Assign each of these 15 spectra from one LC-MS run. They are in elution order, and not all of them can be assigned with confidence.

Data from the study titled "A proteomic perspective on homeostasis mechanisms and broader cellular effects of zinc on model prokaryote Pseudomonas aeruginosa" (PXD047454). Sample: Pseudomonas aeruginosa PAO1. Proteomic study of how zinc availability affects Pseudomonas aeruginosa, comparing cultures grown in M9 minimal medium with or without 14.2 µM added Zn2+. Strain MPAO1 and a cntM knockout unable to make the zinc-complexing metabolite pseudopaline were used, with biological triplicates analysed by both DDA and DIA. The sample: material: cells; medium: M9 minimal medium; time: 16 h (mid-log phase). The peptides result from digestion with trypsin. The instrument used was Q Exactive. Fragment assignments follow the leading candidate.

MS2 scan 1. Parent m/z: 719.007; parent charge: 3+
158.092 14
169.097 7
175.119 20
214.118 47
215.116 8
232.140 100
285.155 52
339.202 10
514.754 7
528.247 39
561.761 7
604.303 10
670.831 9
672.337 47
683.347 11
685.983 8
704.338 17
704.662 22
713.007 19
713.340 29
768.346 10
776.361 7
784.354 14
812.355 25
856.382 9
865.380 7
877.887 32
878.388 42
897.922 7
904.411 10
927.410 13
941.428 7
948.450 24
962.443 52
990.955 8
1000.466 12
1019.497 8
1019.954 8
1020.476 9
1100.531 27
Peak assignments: 175.12 (y(1)), 232.14 (y(2)), 904.41 (y(9)), 1100.53 (y(11)), 672.34 (y(13)^2), 685.98 (y(20)^3), 214.12 (b(2)), 285.16 (b(3)), 604.30 (b(6)), 812.36 (b(8)), 528.25 (b(10)^2), 776.36 (b(15)^2), 897.92 (b(18)^2), 962.44 (b(19)^2), 990.96 (b(20)^2), 158.09 (y(1)-NH3), 215.12 (y(2)-NH3), 877.89 (y(17)-NH3^2), 1019.95 (y(20)-NH3^2), 784.35 (a(8)), 713.01 (precursor-H2O^3), 713.34 (precursor-NH3^3), 878.39 (y(17)-NH3^2 13C)
Ranked matches:
* VNAVGYGESRPVADNATAEGR with a sodium ion in place of a proton (+21.982 Da) (unlocalised)	90%
Observed mass: 2153.999 Da

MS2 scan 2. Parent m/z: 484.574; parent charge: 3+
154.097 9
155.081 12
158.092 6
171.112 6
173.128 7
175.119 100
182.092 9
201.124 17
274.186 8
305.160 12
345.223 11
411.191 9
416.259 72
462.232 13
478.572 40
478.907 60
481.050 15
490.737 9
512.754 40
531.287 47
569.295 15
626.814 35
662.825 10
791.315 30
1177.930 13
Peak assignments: 175.12 (y(1)), 274.19 (y(2)), 345.22 (y(3)), 416.26 (y(4)), 531.29 (y(5)), 462.23 (y(9)^2), 512.75 (y(10)^2), 569.30 (y(11)^2), 626.81 (y(12)^2), 158.09 (y(1)-NH3), 182.09 (b(2)-H2O), 411.19 (b(4)-NH3), 791.32 (b(8)-NH3), 478.57 (precursor-H2O^3), 171.11 (int(AV)), 478.91 (precursor-H2O^3 13C)
Ranked matches:
* QADLTAADLDAAVR with a sodium ion in place of a proton (+21.982 Da); the site is not settled	90%
Observed mass: 1450.700 Da

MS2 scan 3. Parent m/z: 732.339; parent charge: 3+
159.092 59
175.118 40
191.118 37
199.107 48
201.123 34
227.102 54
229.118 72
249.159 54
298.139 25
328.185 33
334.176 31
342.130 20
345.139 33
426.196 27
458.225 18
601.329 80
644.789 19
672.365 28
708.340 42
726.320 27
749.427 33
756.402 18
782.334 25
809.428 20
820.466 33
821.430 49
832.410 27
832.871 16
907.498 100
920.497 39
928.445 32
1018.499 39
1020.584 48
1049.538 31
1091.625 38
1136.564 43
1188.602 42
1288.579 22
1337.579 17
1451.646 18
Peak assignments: 175.12 (y(1)), 601.33 (y(5)), 672.37 (y(6)), 809.43 (y(7)), 1288.58 (y(11)), 644.79 (y(11)^2), 1451.65 (y(12)), 726.32 (y(12)^2), 191.12 (a(2))
Ranked matches:
* AFPEAQVYGC[Carbamidomethyl]DFHAPSIER via the M+1 peak	90%
Observed mass: 2193.995 Da (M+1 peak)

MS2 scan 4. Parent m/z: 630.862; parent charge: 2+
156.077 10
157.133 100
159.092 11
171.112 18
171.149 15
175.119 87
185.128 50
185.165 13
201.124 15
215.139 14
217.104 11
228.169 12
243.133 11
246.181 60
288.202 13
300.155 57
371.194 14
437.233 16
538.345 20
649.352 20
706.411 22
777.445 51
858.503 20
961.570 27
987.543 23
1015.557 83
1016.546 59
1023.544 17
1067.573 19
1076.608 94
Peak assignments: 246.18 (y(2)), 706.41 (y(6)), 777.45 (y(7)), 961.57 (y(9)), 1076.61 (y(10)), 185.13 (b(2)), 300.16 (b(3)), 371.19 (b(4)), 1015.56 (b(10)), 228.17 (y(2)-H2O), 157.13 (a(2)), 987.54 (a(10))
Ranked matches:
* ALDAIAPLVEVK with a sodium ion in place of a proton (+21.982 Da) (unlocalised)	90%
Observed mass: 1259.709 Da

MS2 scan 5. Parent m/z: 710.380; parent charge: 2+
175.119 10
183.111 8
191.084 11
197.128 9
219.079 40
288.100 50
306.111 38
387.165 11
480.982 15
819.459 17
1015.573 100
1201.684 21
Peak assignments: 819.46 (y(7)), 1015.57 (y(9)), 1201.68 (y(11)), 219.08 (b(2)), 306.11 (b(3)), 288.10 (b(3)-H2O), 387.17 (b(4)-H2O), 191.08 (a(2)), 197.13 (int(VP))
Ranked matches:
* SMSVPVPPLETLK with a sodium ion in place of a proton (+21.982 Da); the site is not settled	40%
Observed mass: 1418.745 Da

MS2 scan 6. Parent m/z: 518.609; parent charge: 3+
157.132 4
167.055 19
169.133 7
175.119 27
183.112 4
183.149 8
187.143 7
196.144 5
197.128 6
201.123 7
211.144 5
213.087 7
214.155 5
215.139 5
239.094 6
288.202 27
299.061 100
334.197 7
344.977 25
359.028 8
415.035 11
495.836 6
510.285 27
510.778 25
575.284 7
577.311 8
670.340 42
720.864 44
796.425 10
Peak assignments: 175.12 (y(1)), 288.20 (y(2)), 577.31 (y(11)^2), 670.34 (y(13)^2), 720.86 (y(14)^2), 215.14 (b(2)), 197.13 (b(2)-H2O), 796.43 (b(9)-H2O), 187.14 (a(2))
Ranked matches:
* ITADSVGLGLTSELR with a sodium ion in place of a proton (+21.982 Da); the site is not settled	40%
Observed mass: 1552.805 Da

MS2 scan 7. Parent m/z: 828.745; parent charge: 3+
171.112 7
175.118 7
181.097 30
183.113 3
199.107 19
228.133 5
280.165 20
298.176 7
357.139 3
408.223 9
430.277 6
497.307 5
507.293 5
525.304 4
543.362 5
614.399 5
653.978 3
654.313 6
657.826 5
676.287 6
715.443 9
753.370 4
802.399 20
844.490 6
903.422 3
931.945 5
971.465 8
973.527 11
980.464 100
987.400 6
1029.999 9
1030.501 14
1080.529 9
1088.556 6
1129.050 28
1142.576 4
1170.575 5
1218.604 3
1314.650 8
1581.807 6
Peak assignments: 175.12 (y(1)), 430.28 (y(4)), 543.36 (y(5)), 614.40 (y(6)), 715.44 (y(7)), 844.49 (y(8)), 973.53 (y(9)), 1088.56 (y(10)), 1314.65 (y(12)), 657.83 (y(12)^2), 1581.81 (y(15)), 931.95 (y(18)^2), 980.46 (y(19)^2), 1030.00 (y(20)^2), 1080.53 (y(21)^2), 1129.05 (y(22)^2), 228.13 (b(3)), 525.30 (b(6)), 903.42 (b(10)), 1170.58 (b(13)), 971.47 (y(19)-H2O^2), 408.22 (b(5)-H2O), 507.29 (b(6)-H2O), 497.31 (a(6)), 1142.58 (a(13)), 171.11 (int(PT-CO)), 181.10 (int(PT-H2O)), 199.11 (int(PT)), 280.17 (int(VPT-H2O)), 298.18 (int(VPT)), 1030.50 (y(20)^2 13C)
Ranked matches:
* AGVPTVPGSDGPLPEDEETALAIAR with a sodium ion in place of a proton (+21.982 Da); the site is not settled	90%
Observed mass: 2483.213 Da

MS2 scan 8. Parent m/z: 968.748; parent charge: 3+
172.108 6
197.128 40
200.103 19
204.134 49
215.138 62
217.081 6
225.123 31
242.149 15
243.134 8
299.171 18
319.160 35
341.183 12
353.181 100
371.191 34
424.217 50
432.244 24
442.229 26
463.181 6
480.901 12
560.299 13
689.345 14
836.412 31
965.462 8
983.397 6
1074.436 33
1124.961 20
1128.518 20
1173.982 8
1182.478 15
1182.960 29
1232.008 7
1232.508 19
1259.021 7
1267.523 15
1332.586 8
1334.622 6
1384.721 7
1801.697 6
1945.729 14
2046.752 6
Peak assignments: 204.13 (y(2)), 319.16 (y(3)), 432.24 (y(4)), 560.30 (y(5)), 689.35 (y(6)), 836.41 (y(7)), 965.46 (y(8)), 1128.52 (y(9)), 1074.44 (y(18)^2), 1124.96 (y(19)^2), 1182.48 (y(20)^2), 1232.01 (y(21)^2), 1267.52 (y(22)^2), 243.13 (b(2)), 371.19 (b(3)), 442.23 (b(4)), 1259.02 (y(22)-NH3^2), 225.12 (b(2)-H2O), 353.18 (b(3)-H2O), 424.22 (b(4)-H2O), 215.14 (a(2)), 172.11 (int(QA-CO)), 200.10 (int(QA)), 217.08 (int(DT)), 242.15 (int(IQ)), 299.17 (int(QAV)), 1232.51 (y(21)^2 13C)
Ranked matches:
* EIQAVDTPSYDEDSGFYEFEQLDGK and a sodium ion in place of a proton (+21.982 Da), position not fixed by the fragments	90%
Observed mass: 2903.222 Da

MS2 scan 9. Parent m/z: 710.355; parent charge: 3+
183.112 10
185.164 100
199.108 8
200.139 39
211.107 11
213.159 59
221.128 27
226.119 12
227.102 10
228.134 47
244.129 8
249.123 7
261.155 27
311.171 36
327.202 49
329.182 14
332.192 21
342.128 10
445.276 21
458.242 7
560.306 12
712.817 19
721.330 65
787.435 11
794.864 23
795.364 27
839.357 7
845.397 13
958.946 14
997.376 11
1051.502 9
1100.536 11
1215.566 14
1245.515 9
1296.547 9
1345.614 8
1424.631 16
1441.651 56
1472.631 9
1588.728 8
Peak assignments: 261.16 (y(2)), 332.19 (y(3)), 445.28 (y(4)), 560.31 (y(5)), 787.44 (y(7)), 458.24 (y(8)^2), 1215.57 (y(10)), 1441.65 (y(12)), 721.33 (y(12)^2), 1588.73 (y(13)), 794.86 (y(13)^2), 845.40 (y(14)^2), 958.95 (y(16)^2), 213.16 (b(2)), 327.20 (b(3)), 1051.50 (b(9)), 244.13 (y(2)-NH3), 1424.63 (y(12)-NH3), 712.82 (y(12)-NH3^2), 185.16 (a(2)), 199.11 (int(PE-CO)), 200.14 (int(LN-CO)), 221.13 (int(TF-CO)), 227.10 (int(PE)), 228.13 (int(LN)), 249.12 (int(TF)), 311.17 (int(NLT-H2O)), 329.18 (int(NLT)), 795.36 (y(13)^2 13C)
Ranked matches:
* VLNLTFPEDYQNLDLANK with a sodium ion in place of a proton (+21.982 Da); the site is not settled	90%
Observed mass: 2128.043 Da

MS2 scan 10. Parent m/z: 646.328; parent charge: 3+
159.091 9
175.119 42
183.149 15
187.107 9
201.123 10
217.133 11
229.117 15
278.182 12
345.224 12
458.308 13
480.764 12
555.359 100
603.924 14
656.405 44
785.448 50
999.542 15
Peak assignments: 175.12 (y(1)), 345.22 (y(3)), 458.31 (y(4)), 555.36 (y(5)), 278.18 (y(5)^2), 656.41 (y(6)), 785.45 (y(7)), 999.54 (y(9)), 201.12 (int(LD-CO)), 229.12 (int(LD))
Ranked matches:
* YLDDNGFLDVETPILGR	90%
Observed mass: 1935.962 Da

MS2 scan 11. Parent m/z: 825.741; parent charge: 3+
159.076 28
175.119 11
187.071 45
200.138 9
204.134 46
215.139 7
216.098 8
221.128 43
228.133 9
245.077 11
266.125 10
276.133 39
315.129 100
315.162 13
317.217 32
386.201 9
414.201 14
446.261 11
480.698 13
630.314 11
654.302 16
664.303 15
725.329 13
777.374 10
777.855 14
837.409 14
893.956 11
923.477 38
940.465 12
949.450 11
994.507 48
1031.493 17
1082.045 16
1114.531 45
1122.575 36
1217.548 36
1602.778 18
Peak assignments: 204.13 (y(2)), 317.22 (y(3)), 446.26 (y(4)), 1602.78 (y(14)), 837.41 (y(15)^2), 893.96 (y(16)^2), 1031.49 (y(18)^2), 187.07 (b(2)), 315.13 (b(3)), 414.20 (b(4)), 949.45 (y(17)-NH3^2), 159.08 (a(2)), 386.20 (a(4)), 200.14 (int(QV-CO)), 216.10 (int(TN)), 228.13 (int(QV)), 276.13 (int(FQ))
Ranked matches:
* GEQVFQIASESFTNENLLELGK plus a sodium ion in place of a proton (+21.982 Da), site not determined	40%
Observed mass: 2474.201 Da

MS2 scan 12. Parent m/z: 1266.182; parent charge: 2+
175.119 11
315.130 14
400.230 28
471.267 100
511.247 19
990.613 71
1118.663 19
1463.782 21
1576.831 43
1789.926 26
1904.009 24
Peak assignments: 175.12 (y(1)), 400.23 (y(3)), 471.27 (y(4)), 990.61 (y(9)), 1118.66 (y(10)), 1576.83 (y(14)), 1789.93 (y(16)), 315.13 (b(3)), 511.25 (b(5)-H2O)
Ranked matches:
* NAELTVLNVLDDDQPPVLIAPQR via the M+1 peak	90%
Observed mass: 2530.349 Da (M+1 peak)

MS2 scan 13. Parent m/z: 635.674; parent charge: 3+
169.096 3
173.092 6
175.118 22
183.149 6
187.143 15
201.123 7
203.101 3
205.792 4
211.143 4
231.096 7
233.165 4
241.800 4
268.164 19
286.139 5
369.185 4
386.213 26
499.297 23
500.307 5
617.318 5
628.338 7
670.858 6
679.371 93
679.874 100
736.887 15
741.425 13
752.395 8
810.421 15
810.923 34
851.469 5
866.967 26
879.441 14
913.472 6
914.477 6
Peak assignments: 175.12 (y(1)), 386.21 (y(3)), 499.30 (y(4)), 628.34 (y(5)), 741.43 (y(6)), 679.37 (y(12)^2), 736.89 (y(13)^2), 810.42 (y(14)^2), 866.97 (y(15)^2), 173.09 (b(2)), 369.19 (y(3)-NH3), 670.86 (y(12)-NH3^2), 268.16 (b(3)-H2O), 183.15 (int(PI-CO)), 211.14 (int(PI)), 679.87 (y(12)^2 13C)
Ranked matches:
* ATLFDPIVLGDLELPNR plus a sodium ion in place of a proton (+21.982 Da), site not determined	90%
Observed mass: 1904.000 Da

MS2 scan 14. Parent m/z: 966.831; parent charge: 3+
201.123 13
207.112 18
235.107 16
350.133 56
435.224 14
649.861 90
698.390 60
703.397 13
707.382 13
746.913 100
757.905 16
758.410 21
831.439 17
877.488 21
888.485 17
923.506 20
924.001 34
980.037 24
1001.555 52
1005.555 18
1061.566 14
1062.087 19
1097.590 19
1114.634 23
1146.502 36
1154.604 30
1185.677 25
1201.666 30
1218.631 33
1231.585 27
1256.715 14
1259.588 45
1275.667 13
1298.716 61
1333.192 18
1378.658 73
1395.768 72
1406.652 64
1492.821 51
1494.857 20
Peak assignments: none made
Ranked matches: unassigned
Observed mass: 2897.471 Da

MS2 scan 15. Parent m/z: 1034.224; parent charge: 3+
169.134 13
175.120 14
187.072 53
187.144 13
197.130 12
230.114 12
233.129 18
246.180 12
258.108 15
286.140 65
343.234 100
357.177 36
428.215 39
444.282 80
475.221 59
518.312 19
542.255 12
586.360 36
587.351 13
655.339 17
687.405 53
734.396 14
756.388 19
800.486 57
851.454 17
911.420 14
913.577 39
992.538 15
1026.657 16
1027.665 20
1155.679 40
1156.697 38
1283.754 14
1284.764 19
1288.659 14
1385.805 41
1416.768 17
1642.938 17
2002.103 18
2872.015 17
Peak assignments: 246.18 (y(2)), 343.23 (y(3)), 444.28 (y(4)), 586.36 (y(6)), 687.41 (y(7)), 800.49 (y(8)), 913.58 (y(9)), 1026.66 (y(10)), 1283.75 (y(12)), 187.07 (b(2)), 286.14 (b(3)), 357.18 (b(4)), 428.22 (b(5)), 542.26 (b(7)), 655.34 (b(8)), 756.39 (b(9)), 992.54 (y(19)-NH3^2), 851.45 (b(10)-H2O), 169.13 (int(PV-CO)), 197.13 (int(PV)), 230.11 (int(TQ)), 258.11 (int(QE)), 475.22 (int(PYVD)), 1027.67 (y(10) 13C), 1284.76 (y(12) 13C)
Ranked matches:
* DAVAAGGLTLTEPYVDAATQELIITAATPVK via the M+1 peak	99%
Observed mass: 3099.650 Da (M+1 peak)